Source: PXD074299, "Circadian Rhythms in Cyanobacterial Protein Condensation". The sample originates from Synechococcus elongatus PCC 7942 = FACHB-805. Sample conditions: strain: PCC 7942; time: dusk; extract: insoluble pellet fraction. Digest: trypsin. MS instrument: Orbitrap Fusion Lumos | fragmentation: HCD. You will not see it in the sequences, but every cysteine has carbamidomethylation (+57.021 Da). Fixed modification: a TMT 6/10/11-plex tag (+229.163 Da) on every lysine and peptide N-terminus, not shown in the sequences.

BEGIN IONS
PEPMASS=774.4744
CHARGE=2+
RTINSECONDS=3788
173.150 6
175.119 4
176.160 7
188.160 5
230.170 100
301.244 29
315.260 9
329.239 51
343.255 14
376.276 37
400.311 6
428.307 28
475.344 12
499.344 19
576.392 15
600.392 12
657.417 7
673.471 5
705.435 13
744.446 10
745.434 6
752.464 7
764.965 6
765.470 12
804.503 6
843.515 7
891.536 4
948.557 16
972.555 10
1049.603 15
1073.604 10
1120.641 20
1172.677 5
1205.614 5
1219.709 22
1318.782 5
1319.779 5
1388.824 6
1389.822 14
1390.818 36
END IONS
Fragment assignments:
376.276	y1
475.344	y2
576.392	y3
705.435	y4
804.503	y5
891.536	y6
948.557	y7
1049.603	y8
1120.641	y9
1219.709	y10
329.239	b1
428.307	b2
499.344	b3
600.392	b4
657.417	b5
744.446	b6
843.515	b7
972.555	b8
1073.604	b9
1172.677	b10
301.244	a1
400.311	a2
765.470	precursor-18(2+)
230.170	tag ion
Sequence: VVATGSVETVK
Confidence: 99%
Theoretical neutral mass: 1546.9336 Da
Matched intensity: 77%
Bond coverage: 10 of 10
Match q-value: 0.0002
Organism: Synechococcus elongatus
Neutral mass: 1546.934 Da